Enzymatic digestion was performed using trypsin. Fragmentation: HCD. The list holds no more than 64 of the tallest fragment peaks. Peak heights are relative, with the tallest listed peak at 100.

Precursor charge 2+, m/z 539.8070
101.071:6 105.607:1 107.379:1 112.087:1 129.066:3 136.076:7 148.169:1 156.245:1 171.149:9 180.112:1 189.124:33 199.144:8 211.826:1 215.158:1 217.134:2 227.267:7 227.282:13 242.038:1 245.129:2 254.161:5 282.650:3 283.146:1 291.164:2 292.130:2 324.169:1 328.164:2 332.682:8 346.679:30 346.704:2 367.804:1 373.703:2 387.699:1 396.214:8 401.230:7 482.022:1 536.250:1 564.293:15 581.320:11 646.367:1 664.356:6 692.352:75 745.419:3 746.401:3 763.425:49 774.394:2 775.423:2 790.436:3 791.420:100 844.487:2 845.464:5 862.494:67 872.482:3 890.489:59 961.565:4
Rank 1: RPFYQVVVA, probability 0.99
Modified residues: none | Chemical formula: C52H79N13O12 | Monoisotopic mass: 1077.5971 Da | Mass error: +2.2 ppm | Intensity explained: 85% | Bonds covered: 6 of 8 | Peptide ends: one end was not made by the enzyme
Assignments:
* 101.071 = immonium Q
* 112.087 = immonium R-NH3
* 136.076 = immonium Y
* 171.149 = int(VV-CO)
* 189.124 = y2
* 199.144 = int(VV)
* 217.134 = int(PF-CO)
* 245.129 = int(PF)
* 254.161 = b2
* 282.650 = b4++
* 292.130 = int(YQ)
* 346.679 = b5++
* 387.699 = b6-NH3++
* 396.214 = b6++
* 401.230 = b3
* 536.250 = int(PFYQ)
* 564.293 = b4
* 664.356 = a5
* 692.352 = b5
* 763.425 = a6
* 774.394 = b6-NH3
* 791.420 = b6
* 862.494 = a7
* 872.482 = b7-H2O
* 890.489 = b7